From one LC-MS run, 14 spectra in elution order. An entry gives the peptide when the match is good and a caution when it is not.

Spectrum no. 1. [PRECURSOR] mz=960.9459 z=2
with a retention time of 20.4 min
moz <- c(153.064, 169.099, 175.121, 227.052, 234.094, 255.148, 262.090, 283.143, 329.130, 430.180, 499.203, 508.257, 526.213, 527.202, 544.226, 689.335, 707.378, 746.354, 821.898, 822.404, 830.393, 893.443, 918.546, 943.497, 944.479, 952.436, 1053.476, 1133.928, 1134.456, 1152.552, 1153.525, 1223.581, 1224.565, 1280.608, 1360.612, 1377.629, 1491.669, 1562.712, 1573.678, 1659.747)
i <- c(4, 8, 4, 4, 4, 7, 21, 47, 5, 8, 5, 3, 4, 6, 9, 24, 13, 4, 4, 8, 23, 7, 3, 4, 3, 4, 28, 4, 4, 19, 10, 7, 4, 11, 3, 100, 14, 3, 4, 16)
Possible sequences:
1. TC[Carbamidomethyl]PANPGAVC[Carbamidomethyl]ADSTSGLSR (99%)
Formula: C75H125N25O30S2
Precursor mass error: +16.0 ppm
Organism: Homo sapiens
Observed mass: 1919.877 Da
Interpreted peaks: PA internal at 169.099, y1 at 175.121, a2 at 234.094, b2 at 262.090, PAN internal at 283.143, C[Carbamidomethyl]PA internal at 329.130, b4 at 430.180, PANPGA internal at 508.257, b5-H2O at 526.213, b5-NH3 at 527.202, b5 at 544.226, y14²⁺ at 689.335, y7 at 707.378, y15²⁺ at 746.354, y17-NH3²⁺ at 821.898, y8 at 822.404, y17²⁺ at 830.393, y9 at 893.443, parent-NH3²⁺ at 952.436, y10 at 1053.476, y11 at 1152.552, y12 at 1223.581, y13 at 1280.608, y14-NH3 at 1360.612, y16 at 1562.712, b17 at 1659.747

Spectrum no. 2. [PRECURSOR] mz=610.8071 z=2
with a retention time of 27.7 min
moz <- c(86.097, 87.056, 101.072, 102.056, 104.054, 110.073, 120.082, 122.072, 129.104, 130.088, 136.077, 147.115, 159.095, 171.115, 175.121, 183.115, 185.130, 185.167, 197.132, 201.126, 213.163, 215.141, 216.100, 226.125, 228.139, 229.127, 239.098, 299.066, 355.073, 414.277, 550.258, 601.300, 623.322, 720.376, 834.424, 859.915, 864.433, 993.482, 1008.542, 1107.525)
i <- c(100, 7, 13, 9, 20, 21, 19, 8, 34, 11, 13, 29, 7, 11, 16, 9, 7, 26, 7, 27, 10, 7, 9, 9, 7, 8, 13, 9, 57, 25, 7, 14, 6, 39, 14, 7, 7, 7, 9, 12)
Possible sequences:
1. IGSENPSDVFR (99%)
Formula: C52H81N15O19
Precursor mass error: +13.4 ppm
Organism: Homo sapiens
Observed mass: 1219.600 Da
Interpreted peaks: imm L/I at 86.097, imm N at 87.056, imm E at 102.056, imm F at 120.082, b2 at 171.115, y1 at 175.121, y5 at 623.322, y6 at 720.376, y7 at 834.424, y10 at 1107.525

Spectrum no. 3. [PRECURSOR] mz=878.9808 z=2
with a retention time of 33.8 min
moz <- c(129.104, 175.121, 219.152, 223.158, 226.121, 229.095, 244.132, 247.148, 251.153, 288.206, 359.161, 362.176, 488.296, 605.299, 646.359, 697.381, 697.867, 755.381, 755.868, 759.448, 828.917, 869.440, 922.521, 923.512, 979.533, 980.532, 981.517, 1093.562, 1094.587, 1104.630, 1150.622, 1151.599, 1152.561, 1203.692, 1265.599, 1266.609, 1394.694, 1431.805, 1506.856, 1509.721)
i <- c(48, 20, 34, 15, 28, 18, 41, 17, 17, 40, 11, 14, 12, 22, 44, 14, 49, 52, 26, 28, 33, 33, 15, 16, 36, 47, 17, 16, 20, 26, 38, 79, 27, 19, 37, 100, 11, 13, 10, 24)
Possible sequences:
1. HIVVSC[Carbamidomethyl]AAGVTISSVEK (50%)
2. WVRYIGRSGIYETR at M+1 (15%)
Different peptides fit this precursor.
Observed mass: 1755.947 Da
Interpreted peaks, assuming the first: y1-H2O at 129.104, a2 at 223.158, b2 at 251.153

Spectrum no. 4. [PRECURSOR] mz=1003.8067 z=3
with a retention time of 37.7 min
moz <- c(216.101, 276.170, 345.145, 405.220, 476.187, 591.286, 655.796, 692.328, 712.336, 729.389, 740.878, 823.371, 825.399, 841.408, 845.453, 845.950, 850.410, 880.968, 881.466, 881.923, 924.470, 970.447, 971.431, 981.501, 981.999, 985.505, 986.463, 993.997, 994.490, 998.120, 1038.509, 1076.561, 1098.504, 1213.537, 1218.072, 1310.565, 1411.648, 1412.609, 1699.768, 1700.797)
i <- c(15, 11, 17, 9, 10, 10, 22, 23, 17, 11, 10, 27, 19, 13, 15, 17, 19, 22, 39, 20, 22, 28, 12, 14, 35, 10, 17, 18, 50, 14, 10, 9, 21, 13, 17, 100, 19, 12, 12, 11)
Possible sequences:
1. SQEMVHLVNKESSETPDQFMTADETR (99%)
Formula: C124H197N35O48S2
Precursor mass error: +16.3 ppm
Organism: Homo sapiens
Observed mass: 3008.398 Da
Interpreted peaks: b2 at 216.101, y2 at 276.170, b3 at 345.145, y3 at 405.220, b4 at 476.187, y5 at 591.286, y11²⁺ at 655.796, y6 at 692.328, y7 at 823.371, b7 at 825.399, b15-H2O²⁺ at 841.408, b15²⁺ at 850.410, b8 at 924.470, y8 at 970.447, parent-NH3³⁺ at 998.120, b9 at 1038.509, y9 at 1098.504, y10 at 1213.537, y21²⁺ at 1218.072, y11 at 1310.565, y12 at 1411.648

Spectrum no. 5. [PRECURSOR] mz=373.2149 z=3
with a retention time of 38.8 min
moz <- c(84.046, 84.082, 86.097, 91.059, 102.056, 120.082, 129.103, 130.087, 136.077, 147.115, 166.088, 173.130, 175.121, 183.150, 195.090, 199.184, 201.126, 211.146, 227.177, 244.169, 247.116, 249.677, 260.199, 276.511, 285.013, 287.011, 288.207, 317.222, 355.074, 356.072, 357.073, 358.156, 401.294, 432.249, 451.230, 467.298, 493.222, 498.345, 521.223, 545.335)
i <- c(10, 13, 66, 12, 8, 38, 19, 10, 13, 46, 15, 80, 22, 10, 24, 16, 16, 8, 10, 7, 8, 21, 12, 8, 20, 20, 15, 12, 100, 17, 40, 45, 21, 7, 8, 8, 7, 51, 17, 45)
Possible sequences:
1. GHYYVPLLR (99%)
Formula: C54H80N14O12
Precursor mass error: +13.3 ppm
Organism: Homo sapiens
Observed mass: 1116.623 Da
Interpreted peaks: imm L/I at 86.097, imm Y at 136.077, y1 at 175.121, b2 at 195.090, y4²⁺ at 249.677, y2 at 288.207, b3 at 358.156, y3 at 401.294, y4 at 498.345, b4 at 521.223

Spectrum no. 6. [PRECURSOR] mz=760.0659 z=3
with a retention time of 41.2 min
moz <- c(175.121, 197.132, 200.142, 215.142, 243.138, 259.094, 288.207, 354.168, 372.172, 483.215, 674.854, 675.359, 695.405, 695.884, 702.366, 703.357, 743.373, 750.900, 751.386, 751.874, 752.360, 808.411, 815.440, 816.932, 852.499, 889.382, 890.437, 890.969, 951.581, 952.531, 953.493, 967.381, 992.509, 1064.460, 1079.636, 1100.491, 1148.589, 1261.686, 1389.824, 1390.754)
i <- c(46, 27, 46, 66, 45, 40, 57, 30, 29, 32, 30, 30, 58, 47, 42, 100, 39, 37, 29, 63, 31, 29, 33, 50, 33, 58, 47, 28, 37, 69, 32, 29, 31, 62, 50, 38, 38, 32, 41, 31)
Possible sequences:
1. AKMDAEQDPNVQVDHLNLLK (90%)
Formula: C97H160N28O33S
Precursor mass error: +14.7 ppm
Organism: Homo sapiens
Observed mass: 2277.176 Da
Interpreted peaks: b2 at 200.142, y12²⁺ at 695.405, y7 at 852.499, b8 at 889.382, y8 at 951.581, y9 at 1079.636, b10 at 1100.491

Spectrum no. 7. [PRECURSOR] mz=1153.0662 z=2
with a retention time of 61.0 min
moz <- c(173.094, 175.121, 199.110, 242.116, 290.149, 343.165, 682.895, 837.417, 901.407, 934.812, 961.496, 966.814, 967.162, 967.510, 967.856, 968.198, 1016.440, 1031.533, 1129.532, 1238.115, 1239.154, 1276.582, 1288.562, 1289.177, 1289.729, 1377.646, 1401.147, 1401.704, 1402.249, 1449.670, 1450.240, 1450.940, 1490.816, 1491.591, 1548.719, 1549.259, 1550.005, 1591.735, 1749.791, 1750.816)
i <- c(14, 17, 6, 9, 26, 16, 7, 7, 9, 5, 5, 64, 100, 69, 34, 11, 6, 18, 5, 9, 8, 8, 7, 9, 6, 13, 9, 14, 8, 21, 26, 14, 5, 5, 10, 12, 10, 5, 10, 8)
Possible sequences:
1. GADIAQGTTLTFLDSHC[Carbamidomethyl]EVNR (90%)
Formula: C96H153N29O35S
Precursor mass error: +16.2 ppm
Organism: Homo sapiens
Observed mass: 2304.118 Da
Interpreted peaks: y1 at 175.121, y7 at 901.407, y8 at 1016.440, y18²⁺ at 1031.533, y9 at 1129.532, y10 at 1276.582, y11 at 1377.646, y13 at 1591.735, y15 at 1749.791

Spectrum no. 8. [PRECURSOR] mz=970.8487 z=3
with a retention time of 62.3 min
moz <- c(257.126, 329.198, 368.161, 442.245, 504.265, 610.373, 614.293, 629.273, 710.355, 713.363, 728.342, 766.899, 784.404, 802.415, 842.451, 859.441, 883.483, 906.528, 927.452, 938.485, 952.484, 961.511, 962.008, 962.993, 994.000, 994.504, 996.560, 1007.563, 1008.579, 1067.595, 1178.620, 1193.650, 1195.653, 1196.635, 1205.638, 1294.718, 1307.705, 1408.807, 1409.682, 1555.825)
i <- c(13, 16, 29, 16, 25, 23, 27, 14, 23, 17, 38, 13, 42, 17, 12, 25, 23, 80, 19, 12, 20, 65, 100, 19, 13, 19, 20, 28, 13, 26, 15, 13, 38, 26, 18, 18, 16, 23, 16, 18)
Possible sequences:
1. LEQEVSRPIDHDLANWTPAQPLAPGR (90%)
Formula: C128H200N38O40
Precursor mass error: +15.7 ppm
Organism: Homo sapiens
Observed mass: 2909.524 Da
Interpreted peaks: y3 at 329.198, y6 at 610.373, b12²⁺ at 710.355, b13²⁺ at 766.899, b14²⁺ at 802.415, b7 at 842.451, b15²⁺ at 859.441, y9 at 906.528, b16²⁺ at 952.484, b17-H2O²⁺ at 994.000, b17-NH3²⁺ at 994.504, y10 at 1007.563, y11 at 1193.650, y12 at 1307.705
Likely interfering peptide: QQQFNVQALVAVGDHASK, 2+, precursor 970.52. Ions: b2 at 257.126, y4 at 442.245, y6 at 614.293, y7 at 713.363, y8 at 784.404, y10 at 996.560, y11 at 1067.595, y12 at 1195.653

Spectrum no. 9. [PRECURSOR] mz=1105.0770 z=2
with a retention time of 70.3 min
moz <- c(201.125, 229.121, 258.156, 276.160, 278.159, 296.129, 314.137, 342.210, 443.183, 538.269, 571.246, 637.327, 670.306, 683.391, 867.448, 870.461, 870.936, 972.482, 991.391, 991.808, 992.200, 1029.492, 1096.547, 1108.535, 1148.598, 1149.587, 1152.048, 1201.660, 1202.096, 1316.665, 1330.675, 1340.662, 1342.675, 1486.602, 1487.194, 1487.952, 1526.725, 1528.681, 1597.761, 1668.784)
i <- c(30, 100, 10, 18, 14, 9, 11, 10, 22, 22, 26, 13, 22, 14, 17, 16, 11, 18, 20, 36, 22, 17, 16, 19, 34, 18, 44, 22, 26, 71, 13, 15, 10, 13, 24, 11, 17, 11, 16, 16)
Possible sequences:
1. KNGQLAASVETAGDSELFLMK (90%)
Formula: C95H157N25O33S
Precursor mass error: +13.5 ppm
Organism: Homo sapiens
Observed mass: 2208.139 Da
Interpreted peaks: b7 at 683.391, y7 at 867.448, parent-NH3²⁺ at 1096.547, y12 at 1340.662, b14 at 1342.675, y14 at 1526.725, y15 at 1597.761, y16 at 1668.784

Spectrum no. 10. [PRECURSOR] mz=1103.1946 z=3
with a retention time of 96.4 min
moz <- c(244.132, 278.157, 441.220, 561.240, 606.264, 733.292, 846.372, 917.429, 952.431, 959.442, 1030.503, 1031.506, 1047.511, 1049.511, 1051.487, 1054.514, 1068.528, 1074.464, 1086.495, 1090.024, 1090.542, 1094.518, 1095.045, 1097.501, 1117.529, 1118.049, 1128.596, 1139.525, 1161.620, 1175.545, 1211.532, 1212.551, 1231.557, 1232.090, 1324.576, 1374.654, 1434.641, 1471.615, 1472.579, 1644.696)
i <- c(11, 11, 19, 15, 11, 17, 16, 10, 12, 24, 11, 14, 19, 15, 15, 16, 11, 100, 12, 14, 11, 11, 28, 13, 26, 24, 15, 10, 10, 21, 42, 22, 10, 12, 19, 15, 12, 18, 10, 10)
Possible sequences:
1. MADKDGDLIATKEEFTAFLHPEEYDYMK (90%)
Formula: C148H219N33O49S2
Precursor mass error: +15.7 ppm
Organism: Homo sapiens
Observed mass: 3306.562 Da
Interpreted peaks: DK internal at 244.132, y2 at 278.157, y3 at 441.220, b5 at 561.240, y9²⁺ at 606.264, b7 at 733.292, b8 at 846.372, b9 at 959.442, b10 at 1030.503, b10 isotope at 1031.506, y8 at 1074.464, parent-NH3³⁺ at 1097.501, b20²⁺ at 1117.529, y18²⁺ at 1139.525, y9 at 1211.532, y10 at 1324.576

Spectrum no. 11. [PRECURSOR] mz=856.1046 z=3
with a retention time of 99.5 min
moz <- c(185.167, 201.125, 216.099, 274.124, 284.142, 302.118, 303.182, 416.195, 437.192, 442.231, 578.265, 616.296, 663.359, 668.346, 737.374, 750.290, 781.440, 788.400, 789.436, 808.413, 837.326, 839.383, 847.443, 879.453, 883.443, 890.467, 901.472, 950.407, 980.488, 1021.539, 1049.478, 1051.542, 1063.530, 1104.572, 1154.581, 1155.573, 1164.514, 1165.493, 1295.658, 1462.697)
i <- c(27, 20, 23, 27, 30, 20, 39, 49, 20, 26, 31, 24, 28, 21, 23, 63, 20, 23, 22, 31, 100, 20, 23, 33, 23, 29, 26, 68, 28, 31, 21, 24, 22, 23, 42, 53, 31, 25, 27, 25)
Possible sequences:
1. SGTPVPPPSAAAAPASGEMTMDALLAR (60%)
Observed mass: 2565.292 Da
Interpreted peaks: b5 at 442.231, y7 at 789.436, y8 at 890.467, b13 at 1104.572, y14 at 1462.697

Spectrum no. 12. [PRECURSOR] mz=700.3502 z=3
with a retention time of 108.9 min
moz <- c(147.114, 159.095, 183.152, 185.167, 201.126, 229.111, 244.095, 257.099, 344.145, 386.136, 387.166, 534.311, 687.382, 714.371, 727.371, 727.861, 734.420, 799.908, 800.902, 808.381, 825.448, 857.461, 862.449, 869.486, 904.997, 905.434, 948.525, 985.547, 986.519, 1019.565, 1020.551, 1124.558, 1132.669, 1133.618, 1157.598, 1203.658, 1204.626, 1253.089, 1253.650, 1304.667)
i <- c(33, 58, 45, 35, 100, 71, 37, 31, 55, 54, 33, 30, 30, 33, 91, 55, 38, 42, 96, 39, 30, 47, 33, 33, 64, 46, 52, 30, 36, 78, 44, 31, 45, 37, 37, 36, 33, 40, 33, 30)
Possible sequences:
1. EGTYDGSWALADVMSQLKK (90%)
Formula: C92H143N23O31S
Precursor mass error: +11.7 ppm
Organism: Homo sapiens
Observed mass: 2098.029 Da
Interpreted peaks: y1 at 147.114, imm W at 159.095, y6 at 734.420, y8 at 948.525, y9 at 1019.565

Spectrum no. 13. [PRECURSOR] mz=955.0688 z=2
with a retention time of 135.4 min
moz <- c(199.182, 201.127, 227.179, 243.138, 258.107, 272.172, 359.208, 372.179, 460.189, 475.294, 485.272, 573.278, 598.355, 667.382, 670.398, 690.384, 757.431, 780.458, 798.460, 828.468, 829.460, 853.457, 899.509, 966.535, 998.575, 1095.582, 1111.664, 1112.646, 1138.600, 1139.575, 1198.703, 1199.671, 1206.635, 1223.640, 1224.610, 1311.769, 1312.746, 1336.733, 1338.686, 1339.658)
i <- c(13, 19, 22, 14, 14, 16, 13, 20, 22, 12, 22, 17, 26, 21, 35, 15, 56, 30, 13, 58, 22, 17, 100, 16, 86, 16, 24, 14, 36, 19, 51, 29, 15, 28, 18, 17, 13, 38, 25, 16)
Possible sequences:
1. IIIEELSLVAASPTLSPR (99%)
Formula: C86H149N21O27
Precursor mass error: +15.6 ppm
Organism: Homo sapiens
Observed mass: 1908.123 Da
Interpreted peaks: a2 at 199.182, LS internal at 201.127, b2 at 227.179, IE internal at 243.138, y2 at 272.172, y3 at 359.208, IEE internal at 372.179, b5 at 598.355, y6 at 670.398, y7 at 757.431, b7-H2O at 780.458, y8 at 828.468, y9 at 899.509, y10 at 998.575, y11 at 1111.664, y12 at 1198.703, y13 at 1311.769

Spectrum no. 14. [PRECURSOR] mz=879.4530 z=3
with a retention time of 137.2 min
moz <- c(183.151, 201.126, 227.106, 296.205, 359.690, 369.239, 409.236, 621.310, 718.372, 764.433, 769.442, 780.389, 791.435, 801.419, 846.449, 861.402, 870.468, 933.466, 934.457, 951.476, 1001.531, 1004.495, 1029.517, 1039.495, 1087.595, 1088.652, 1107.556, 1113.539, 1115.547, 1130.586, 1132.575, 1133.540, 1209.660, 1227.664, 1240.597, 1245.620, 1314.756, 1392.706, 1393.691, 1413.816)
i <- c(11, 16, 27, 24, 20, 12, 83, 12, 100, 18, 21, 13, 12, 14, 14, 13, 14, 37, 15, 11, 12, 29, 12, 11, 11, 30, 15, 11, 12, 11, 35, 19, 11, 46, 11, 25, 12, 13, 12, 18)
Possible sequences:
1. LSLMEQVSGVEAFLQASQPPDPHR (90%)
Formula: C115H182N32O37S
Precursor mass error: +11.6 ppm
Organism: Homo sapiens
Observed mass: 2635.337 Da
Interpreted peaks: b2 at 201.126, y6²⁺ at 359.690, y3 at 409.236, y5 at 621.310, y6 at 718.372, b7 at 801.419, y15²⁺ at 846.449, y8 at 933.466, y9 at 1004.495, y10-NH3 at 1115.547, y10 at 1132.575, y11 at 1245.620, y12 at 1392.706

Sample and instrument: The origin of the sample is Homo sapiens. Recorded for this sample: strain: HK-2; material: cells. Proteolysis: trypsin. Acquisition: HCD on Q Exactive.